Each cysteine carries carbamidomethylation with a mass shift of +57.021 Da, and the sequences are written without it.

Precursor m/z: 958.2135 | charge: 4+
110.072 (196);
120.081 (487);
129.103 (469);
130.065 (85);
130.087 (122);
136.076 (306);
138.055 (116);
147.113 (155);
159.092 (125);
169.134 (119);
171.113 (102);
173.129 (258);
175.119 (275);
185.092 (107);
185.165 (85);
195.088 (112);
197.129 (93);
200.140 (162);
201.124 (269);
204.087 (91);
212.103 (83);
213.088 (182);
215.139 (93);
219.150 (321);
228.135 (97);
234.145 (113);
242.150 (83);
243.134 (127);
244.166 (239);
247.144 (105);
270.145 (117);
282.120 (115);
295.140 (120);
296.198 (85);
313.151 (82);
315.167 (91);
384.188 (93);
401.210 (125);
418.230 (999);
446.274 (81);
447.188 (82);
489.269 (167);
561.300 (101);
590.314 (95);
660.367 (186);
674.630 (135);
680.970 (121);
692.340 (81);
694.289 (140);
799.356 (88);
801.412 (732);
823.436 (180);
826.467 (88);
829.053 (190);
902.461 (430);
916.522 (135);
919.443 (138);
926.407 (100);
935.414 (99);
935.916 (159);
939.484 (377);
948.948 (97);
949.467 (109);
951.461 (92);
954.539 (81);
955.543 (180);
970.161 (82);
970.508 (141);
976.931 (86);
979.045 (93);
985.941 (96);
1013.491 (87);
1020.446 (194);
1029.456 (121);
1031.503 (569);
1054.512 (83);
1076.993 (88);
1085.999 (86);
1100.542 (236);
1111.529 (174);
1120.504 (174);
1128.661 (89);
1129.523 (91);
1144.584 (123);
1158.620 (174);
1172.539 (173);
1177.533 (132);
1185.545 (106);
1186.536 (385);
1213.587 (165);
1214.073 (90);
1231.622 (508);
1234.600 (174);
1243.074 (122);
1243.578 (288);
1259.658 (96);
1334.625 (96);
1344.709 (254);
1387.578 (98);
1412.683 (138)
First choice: DNKEQFMENHNPINSATSISNIISIETPNTAPSSK picked at isotope +1
Reliability: good
Formula: C161H258N46O60S; Intensity explained: 60%; Backbone bonds with an ion: 19 of 34; Source protein: RWD domain-containing protein 4 (RWDD4, Q6NW29); Location: 106-140; Organism: Homo sapiens; Stretches of unproven order: D1-N11, P12-I13, N14-A16, P28-N29, P32-S33
Ions assigned:
imm H 110.07
imm F 120.08
y1-H2O 129.10
y1-NH3 130.09
y1 147.11
internal SI-CO 173.13
internal PS 185.09
internal IN-CO 200.14
internal SI 201.12
internal NP 212.10
internal IE-CO 215.14
internal IN 228.14
y2 234.15
internal IE 243.13
internal TAP 270.15
internal TPN-H2O 295.14
internal TPN 313.15
internal INS 315.17
internal PNTA 384.19
y8^2 401.21
y4 418.23
y5 489.27
y6 590.31
b11^2 694.29
b13^2 799.36
y8 801.41
b22^3 829.05
y9 902.46
b16-H2O^2 926.41
b16^2 935.41
b16^2 M+1 935.92
b17-H2O^2 976.93
b17^2 985.94
y10-H2O 1013.49
b18-H2O^2 1020.45
b18^2 1029.46
y10 1031.50
b19-H2O^2 1076.99
b19^2 1086.00
b20-H2O^2 1120.50
b20^2 1129.52
y11 1144.58
b21-H2O^2 1177.53
b21^2 1186.54
y12 1231.62
b22^2 1243.07
b22^2 M+1 1243.58
b24-NH3^2 1334.63
y13 1344.71
b11 1387.58

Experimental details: Origin (species): Homo sapiens. Sample conditions: material: bladder tissue; method: LC-MS/MS, Q Exactive HF. The sample was digested using trypsin. Fragmentation was carried out by HCD.